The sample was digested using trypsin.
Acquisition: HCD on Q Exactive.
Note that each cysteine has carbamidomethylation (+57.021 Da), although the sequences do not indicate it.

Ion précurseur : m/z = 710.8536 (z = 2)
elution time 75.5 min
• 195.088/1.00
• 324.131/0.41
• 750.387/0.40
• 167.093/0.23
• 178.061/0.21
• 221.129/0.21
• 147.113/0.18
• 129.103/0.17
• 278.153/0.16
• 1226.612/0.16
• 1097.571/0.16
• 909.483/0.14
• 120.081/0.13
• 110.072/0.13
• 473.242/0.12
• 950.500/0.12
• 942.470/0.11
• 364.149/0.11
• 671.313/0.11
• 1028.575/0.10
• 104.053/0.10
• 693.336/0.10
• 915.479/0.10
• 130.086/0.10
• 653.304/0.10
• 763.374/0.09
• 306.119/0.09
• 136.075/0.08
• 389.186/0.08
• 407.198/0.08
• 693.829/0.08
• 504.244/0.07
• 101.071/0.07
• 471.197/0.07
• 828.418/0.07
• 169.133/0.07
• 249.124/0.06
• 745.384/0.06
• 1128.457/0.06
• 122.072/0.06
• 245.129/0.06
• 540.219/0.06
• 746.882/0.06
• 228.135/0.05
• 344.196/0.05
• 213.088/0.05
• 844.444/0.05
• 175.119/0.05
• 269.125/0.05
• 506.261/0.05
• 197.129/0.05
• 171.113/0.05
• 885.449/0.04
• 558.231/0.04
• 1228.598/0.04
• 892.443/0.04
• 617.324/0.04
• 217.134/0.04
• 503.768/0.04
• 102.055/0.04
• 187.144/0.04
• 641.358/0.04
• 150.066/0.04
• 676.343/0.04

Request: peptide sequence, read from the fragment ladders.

The precursor at m/z 710.8536, charge 2+, has a neutral mass of 1419.693 Da.

y ions read from the C-terminal end; the starting point is water plus a proton (19.018):
y1 147.113: +128.095 = K
y2 278.153: +131.040 = M
y3 407.198: +129.045 = E
y4 506.261: +99.063 = V
y6 750.387: +244.126 = maybe F + P, or L/I + M; order not shown
y8 950.500: +200.113 = maybe L/I + S, or T + V; order not shown
y9 1097.571: +147.071 = F
y10 1226.612: +129.041 = E
Last y -> MH+ (whole peptide): 194.09 = maybe G + H, or P + P; order not shown

b-ion ladder, read starting at the N-terminus, from a single proton (1.007):
b2 195.088: +194.081 = maybe G + H; order not shown
b3 324.131: +129.043 = E
b4 471.197: +147.066 = F
b5 558.231: +87.034 = S
b6 671.313: +113.082 = L/I

Result: (194.081 Da)EFSL(244.126 Da)VEMK, incomplete where a mass is shown. L stands for leucine or isoleucine, which have the same mass.

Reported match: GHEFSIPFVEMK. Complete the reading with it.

194.081 = GH (calculated 194.080)
244.126 = PF (calculated 244.121)
Calculated mass 1419.686 Da; observed 1419.693 Da.

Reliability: very strong
What each peak is:
imm. E: 102.055
imm. M: 104.053
imm. H: 110.072
imm. F: 120.081
y1-H2O: 129.103
y1-NH3: 130.086
y1: 147.113
a2: 167.093
b2: 195.088
int PF-CO: 217.134
int PF: 245.129
y2: 278.153
b3-H2O: 306.119
b3: 324.131
int PFV: 344.196
int EFS: 364.149
y3-H2O: 389.186
y3: 407.198
b4: 471.197
int PFVE: 473.242
y4: 506.261
b5-H2O: 540.219
b5: 558.231
b6-H2O: 653.304
b6: 671.313
y6: 750.387
y8: 950.500
y9: 1097.571
y10: 1226.612
Apparently also in the isolation window: LGGLTQAPGNPVLAVQINQDK, charge 3, m/z 711.73; its peaks: b2 171.113, b3 228.135, y4 504.244, y5 617.324, b7 641.358, y6 745.384, b10 909.483, y9 1028.575